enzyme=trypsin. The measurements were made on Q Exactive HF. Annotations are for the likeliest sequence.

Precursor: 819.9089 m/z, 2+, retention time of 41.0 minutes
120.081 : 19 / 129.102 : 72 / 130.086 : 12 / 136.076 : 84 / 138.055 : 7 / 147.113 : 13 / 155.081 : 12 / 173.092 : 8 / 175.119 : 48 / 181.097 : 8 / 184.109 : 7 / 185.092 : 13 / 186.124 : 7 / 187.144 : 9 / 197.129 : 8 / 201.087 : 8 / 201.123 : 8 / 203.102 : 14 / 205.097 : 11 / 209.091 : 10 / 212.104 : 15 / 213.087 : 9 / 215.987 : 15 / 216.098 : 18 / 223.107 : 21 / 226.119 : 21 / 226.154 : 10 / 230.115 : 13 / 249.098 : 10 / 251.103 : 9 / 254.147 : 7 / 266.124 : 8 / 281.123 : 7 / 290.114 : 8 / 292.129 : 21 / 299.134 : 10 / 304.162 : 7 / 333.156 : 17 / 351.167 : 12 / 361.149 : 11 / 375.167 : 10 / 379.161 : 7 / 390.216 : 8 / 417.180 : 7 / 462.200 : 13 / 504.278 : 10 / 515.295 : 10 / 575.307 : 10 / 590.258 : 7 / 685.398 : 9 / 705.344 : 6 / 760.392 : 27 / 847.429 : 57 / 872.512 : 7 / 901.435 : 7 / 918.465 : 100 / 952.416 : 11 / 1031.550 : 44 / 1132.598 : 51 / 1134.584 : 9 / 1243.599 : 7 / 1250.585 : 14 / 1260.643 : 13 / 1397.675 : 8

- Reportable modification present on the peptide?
  No reportable modification.

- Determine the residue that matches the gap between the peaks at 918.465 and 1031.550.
  The two peaks differ by 113.085; this matches leucine or isoleucine (L/I), residue mass 113.084.

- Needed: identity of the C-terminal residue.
  Arginine (R).

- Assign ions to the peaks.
  175.12 = y1+ | 304.16 = y2+ | 504.28 = y4+ | 760.39 = y7+ | 847.43 = y8+ | 918.47 = y9+ | 1031.55 = y10+ | 1132.60 = y11+ | 216.10 = b3+ | 379.16 = b4+ | 901.44 = y9-NH3+ | 361.15 = b4-H2O+ | 590.26 = b6-H2O+ | 351.17 = a4+ | 201.12 = internal SL | 212.10 = internal QT-H2O | 223.11 = internal SY-CO | 230.12 = internal QT | 251.10 = internal SY | 292.13 = internal YQ | 136.08 = imm. Y

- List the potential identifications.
  1. AGSYQTIASGQASLER 0.99
Probable co-eluting peptide: NKFTGEYDAVPATAR [z=2] - 390.22 = b3+ | 515.30 = y5+ | 685.40 = y7+ | 1397.68 = y13+